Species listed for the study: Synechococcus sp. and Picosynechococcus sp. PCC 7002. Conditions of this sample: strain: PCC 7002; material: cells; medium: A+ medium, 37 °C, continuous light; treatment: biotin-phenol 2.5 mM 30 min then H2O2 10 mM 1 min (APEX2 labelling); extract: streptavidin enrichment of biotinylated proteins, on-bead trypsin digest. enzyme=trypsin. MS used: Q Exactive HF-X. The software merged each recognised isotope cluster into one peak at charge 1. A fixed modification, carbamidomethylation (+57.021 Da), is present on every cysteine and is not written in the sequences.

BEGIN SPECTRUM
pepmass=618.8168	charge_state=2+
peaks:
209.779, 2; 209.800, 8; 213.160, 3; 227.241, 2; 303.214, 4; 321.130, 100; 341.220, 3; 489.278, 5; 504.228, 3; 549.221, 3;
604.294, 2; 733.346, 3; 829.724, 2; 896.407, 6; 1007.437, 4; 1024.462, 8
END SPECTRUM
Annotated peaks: 303.21 y2 +KR; 489.28 y4 +GE; 604.29 y5 +D; 733.35 y6 +E; 896.41 y7 +Y; 1024.46 y8 +Q; 213.16 b2 +LV; 341.22 b3 +Q; 1007.44 y8-NH3; 504.23 y8-NH3^2+
Potential peptides:
1. LVQYEDGEKR	0.99
PTMs: none | Mass error: +3.6 ppm | From protein: Large ribosomal subunit protein uL2 (rplB, B1XJT6) | Precursor neutral mass: 1235.619 Da | Order taken from the database: L1-V2, G7-E8, K9-R10